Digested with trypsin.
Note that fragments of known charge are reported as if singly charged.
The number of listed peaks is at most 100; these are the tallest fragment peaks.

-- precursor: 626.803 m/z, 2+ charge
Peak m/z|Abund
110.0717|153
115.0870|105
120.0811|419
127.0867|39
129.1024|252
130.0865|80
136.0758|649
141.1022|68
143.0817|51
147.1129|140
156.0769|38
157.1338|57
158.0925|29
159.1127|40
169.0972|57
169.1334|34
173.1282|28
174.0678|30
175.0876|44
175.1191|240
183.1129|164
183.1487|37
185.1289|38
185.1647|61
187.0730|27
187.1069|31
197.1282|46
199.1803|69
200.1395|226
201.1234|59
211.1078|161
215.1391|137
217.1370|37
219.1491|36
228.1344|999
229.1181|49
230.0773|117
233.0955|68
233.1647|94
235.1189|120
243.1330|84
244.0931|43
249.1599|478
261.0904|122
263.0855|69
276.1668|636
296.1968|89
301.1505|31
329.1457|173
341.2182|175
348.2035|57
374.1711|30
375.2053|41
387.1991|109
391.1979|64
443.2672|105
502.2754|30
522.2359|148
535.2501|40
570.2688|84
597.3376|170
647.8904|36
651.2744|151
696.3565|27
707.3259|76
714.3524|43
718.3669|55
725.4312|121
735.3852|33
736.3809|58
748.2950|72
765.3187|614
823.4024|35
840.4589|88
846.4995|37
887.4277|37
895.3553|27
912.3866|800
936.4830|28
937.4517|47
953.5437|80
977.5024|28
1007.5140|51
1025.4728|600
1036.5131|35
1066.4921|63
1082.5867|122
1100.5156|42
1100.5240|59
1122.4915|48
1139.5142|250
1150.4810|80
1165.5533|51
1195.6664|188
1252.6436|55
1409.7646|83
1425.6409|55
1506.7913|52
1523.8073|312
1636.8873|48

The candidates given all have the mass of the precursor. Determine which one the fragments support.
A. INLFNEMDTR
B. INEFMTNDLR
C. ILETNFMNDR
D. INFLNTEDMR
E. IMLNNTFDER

Candidate A, INLFNEMDTR.

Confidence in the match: almost certain
Assigned peaks: y1 at 175.1191; y2 at 276.1668; y3 at 391.1979; y4 at 522.2359; y5 at 651.2744; y6 at 765.3187; y7 at 912.3866; y8 at 1025.4728; y9 at 1139.5142; b2 at 228.1344; b3 at 341.2182; y1-17 at 158.0925; y3-17 at 374.1711; y6-17 at 748.2950; y7-17 at 895.3553; y9-17 at 1122.4915; b2-17 at 211.1078; b6-17 at 714.3524; a2 at 200.1395; internal-EM-28 at 233.0955; internal-NE at 244.0931; internal-EM at 261.0904; internal-NLF at 375.2053; F immonium at 120.0811